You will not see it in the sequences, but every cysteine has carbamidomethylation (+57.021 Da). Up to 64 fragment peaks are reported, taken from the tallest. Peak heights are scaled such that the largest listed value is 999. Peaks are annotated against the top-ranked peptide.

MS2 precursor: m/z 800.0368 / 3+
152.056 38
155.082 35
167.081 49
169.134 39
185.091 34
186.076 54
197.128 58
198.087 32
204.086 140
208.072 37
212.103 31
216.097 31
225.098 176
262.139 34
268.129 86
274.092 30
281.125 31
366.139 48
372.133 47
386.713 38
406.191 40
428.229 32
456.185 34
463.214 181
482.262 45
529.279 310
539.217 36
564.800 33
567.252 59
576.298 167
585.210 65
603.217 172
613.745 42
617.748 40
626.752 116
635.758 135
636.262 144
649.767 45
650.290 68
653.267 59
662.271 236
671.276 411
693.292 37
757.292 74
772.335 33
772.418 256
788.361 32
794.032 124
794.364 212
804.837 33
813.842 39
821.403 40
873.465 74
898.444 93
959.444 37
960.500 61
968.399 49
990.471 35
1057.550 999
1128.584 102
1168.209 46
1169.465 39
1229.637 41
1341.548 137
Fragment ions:
internal PG 155.082
internal SP-H2O 167.081
internal PV-CO 169.134
internal SP 185.091
internal PV 197.128
internal NT-H2O 198.087
internal GPG 212.103
internal NT 216.097
b2 225.098
y2 262.139
b3 372.133
y8^2 386.713
y4 406.191
y9-H2O^2 428.229
b10^2 456.185
y5 463.214
internal PSTPV 482.262
y11^2 529.279
b6-CH4SO 539.217
y12^2 564.800
y6 576.298
b6-H2O 585.210
b6 603.217
b14-H2O^2 626.752
b14^2 635.758
b14^2+i 636.262
b15-H2O^2 662.271
b15^2 671.276
b8-CH4SO 693.292
b8 757.292
y8 772.418
precursor-H2O^3 794.032
precursor-NH3^3 794.364
b18-H2O^2 804.837
b18^2 813.842
y18^2 821.403
y9 873.465
y20^2 898.444
b21-H2O^2 959.444
y10 960.500
y11 1057.550
y12 1128.584
b13 1169.465
y13 1229.637
b15 1341.548
Matches:
1) SHM[+15.9949]SGSPGPGGSNTAPSTPVIGGSDK 99%
Elemental formula: C97H156N30O39S
Error: +0.8 ppm
Bonds covered: 15 of 25
Neutral mass: 2397.089 Da
Residues whose order the peaks leave open: S1-H2, S4-S6, P7-G8, P9-G10, G11-N13, P19-V20, G23-S24, D25-K26

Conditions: Protease for the digest: trypsin. The spectra were recorded with HCD fragmentation.